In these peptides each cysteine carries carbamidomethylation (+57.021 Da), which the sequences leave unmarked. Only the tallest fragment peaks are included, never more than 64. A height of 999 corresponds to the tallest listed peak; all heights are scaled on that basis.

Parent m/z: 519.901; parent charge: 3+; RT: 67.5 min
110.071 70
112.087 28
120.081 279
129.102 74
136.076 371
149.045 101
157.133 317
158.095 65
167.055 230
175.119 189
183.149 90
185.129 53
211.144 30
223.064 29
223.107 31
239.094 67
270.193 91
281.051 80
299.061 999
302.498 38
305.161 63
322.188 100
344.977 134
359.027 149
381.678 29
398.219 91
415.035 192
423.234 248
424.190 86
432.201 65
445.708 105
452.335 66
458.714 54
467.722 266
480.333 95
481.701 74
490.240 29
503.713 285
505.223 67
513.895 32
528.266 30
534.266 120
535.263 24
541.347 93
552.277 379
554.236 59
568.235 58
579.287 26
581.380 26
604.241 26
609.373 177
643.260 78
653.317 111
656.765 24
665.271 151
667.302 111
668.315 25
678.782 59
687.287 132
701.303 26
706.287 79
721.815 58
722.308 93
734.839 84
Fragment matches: {"imm R-NH3": 112.087, "imm F": 120.081, "imm Y": 136.076, "a2": 157.133, "y1-NH3": 158.095, "y1": 175.119, "b2": 185.129, "y2-NH3": 305.161, "y2": 322.188, "y3": 423.234, "prec-H2O^3": 513.895, "y4-H2O": 534.266, "y4": 552.277, "y10^2": 687.287}
ID: ALYLQYTDETFR, carrying a calcium ion in place of two protons (+37.947 Da) at an undetermined site
Match probability: 0.40
Neutral mass: 1556.681 Da

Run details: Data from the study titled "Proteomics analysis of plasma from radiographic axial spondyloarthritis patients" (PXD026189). Source organism: Homo sapiens. Recorded for this sample: material: depleted plasma; treatment: adalimumab; clinical group: axial spondyloarthritis, responder. Protease used: trypsin. Instrument for these spectra: Q Exactive HF.